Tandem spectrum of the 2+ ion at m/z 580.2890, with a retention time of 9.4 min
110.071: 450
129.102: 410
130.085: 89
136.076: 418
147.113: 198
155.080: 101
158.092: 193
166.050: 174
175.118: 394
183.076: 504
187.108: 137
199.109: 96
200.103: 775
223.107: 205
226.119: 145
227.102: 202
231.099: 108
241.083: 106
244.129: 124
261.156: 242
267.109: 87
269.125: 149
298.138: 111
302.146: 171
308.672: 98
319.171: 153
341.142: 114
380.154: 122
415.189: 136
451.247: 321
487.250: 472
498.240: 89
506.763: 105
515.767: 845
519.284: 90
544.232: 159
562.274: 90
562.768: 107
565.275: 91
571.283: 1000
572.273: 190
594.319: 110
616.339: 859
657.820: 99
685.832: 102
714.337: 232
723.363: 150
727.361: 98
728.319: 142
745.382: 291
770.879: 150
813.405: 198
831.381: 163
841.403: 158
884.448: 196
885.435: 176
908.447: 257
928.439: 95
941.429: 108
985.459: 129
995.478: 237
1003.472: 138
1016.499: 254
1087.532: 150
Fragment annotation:
175.12 → y1
319.17 → y3
519.28 → y5
616.34 → y6
308.67 → y6++
745.38 → y7
451.25 → y8++
515.77 → y9++
415.19 → b3
544.23 → b4
728.32 → b6
841.40 → b7
928.44 → b8
985.46 → b9
158.09 → y1-NH3
302.15 → y3-NH3
727.36 → y7-H2O
884.45 → y8-NH3
506.76 → y9-H2O++
241.08 → b2-H2O
231.10 → a2
813.41 → a7
571.28 → precursor-H2O++
199.11 → int(EP-CO)
227.10 → int(EP)
Leading candidate: EEREPSISGR
ID confidence: 0.99
Mods: none; Matched intensity: 44%; Backbone bonds with an ion: 9 of 9; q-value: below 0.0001; Organism: Bos taurus; Order not fixed by the main ion series: none
Apparently also in the isolation window: AQLGGPEAGKSEQPENK/3 at m/z 580.62, with y1 147.11, b2 200.10, y2 261.16, y4 487.25, y7 831.38, y9 1016.50, y10 1087.53

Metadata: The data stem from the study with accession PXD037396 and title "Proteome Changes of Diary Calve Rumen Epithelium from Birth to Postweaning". The specimen is from Bos taurus. The sample: strain: Holstein; material: rumen epithelium. Digested with trypsin. The fragmentation method was HCD, and the measurements were made on Q Exactive HF.